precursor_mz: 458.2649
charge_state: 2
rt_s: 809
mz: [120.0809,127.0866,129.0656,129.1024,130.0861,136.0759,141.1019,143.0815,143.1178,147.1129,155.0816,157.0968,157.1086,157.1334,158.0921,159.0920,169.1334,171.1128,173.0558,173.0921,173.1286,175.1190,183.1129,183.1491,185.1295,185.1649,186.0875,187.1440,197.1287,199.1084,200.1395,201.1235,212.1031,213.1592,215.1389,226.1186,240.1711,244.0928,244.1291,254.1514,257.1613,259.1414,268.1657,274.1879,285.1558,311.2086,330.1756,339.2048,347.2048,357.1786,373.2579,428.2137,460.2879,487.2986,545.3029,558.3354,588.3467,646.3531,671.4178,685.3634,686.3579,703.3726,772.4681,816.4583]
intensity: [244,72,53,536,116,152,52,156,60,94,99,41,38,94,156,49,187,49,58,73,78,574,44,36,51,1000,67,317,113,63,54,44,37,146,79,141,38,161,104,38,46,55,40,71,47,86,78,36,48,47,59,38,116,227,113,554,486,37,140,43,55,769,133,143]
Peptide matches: {"VIDGALATR": "99%"}
Calculated monoisotopic mass: 914.5185 Da
Precursor mass error: -3.6 ppm
Explained intensity: 48%
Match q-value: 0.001
Observed mass: 914.515 Da
Ions assigned:
a2: 185.1649
y7: 703.3726
y1: 175.1190
y6: 588.3467
int DGA: 244.0928
y1-NH3: 158.0921
b2: 213.1592
y8: 816.4583
y4: 460.2879
int AT-H2O: 155.0816
int AL-CO: 157.1334
y3-NH3: 330.1756
int AT: 173.0921
int DG: 173.0558
y2-NH3: 259.1414
int GA: 129.0656
int AL: 185.1295
y3: 347.2048
int IDGA: 357.1786
y5-H2O 2+: 257.1613
y7-H2O: 685.3634
y1-H2O: 157.1086

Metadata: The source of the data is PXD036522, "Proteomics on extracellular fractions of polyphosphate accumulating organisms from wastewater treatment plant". Sample conditions: organism: polyphosphate accumulating organism enrichment (Ca. Accumulibacter, Dechloromonas); material: extracellular polymeric substances of enrichment biomass; treatment: 13C-acetate labelling; medium: mineral medium with acetate and yeast extract; setting: anaerobic-aerobic sequencing batch reactor, end of aerobic phase; extract: alkaline EPS extraction (0.1 M NaOH, 80 °C). The digest was prepared with trypsin. The fragmentation method was HCD, and the measurements were made on Q Exactive.